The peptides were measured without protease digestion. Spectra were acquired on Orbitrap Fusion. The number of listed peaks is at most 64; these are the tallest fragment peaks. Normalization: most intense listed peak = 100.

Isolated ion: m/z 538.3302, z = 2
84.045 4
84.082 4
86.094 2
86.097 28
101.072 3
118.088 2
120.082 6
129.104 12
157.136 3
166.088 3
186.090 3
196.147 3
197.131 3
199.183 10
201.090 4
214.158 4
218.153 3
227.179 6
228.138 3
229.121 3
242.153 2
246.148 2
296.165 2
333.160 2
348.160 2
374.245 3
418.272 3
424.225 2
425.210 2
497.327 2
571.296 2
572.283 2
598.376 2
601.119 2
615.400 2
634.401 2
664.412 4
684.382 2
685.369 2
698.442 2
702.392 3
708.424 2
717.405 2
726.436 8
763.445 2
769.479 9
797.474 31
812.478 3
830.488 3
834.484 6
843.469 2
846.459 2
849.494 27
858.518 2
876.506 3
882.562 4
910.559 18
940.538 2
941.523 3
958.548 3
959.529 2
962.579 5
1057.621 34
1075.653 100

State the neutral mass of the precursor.
1074.646 Da, which is the difference m/z − 1.00728 multiplied by 2.

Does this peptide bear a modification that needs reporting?
Nope.

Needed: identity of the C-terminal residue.
Alanine, written A.

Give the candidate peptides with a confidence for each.
LLGQFVSIKA (almost certain, 99%)

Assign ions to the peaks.
imm Q-NH3 (84.05); imm K-NH3 (84.08); imm L/I (86.10); imm Q (101.07); imm F (120.08); a2 (199.18); y2 (218.15); b2 (227.18); int GQF (333.16); y4 (418.27); y6 (664.41); y8 (849.49); b8 (858.52); y9 (962.58)

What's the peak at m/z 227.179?
m/z 227.179 is assigned as b2, that is, the first 2 residues (LL), charge 1+.

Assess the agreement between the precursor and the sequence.
The mass error is +2.0 ppm, as the calculated m/z is 538.3291.

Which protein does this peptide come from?
Collagen alpha-2(V) chain (COL5A2, P05997), residues 17 to 26.

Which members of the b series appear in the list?
b2 and b8.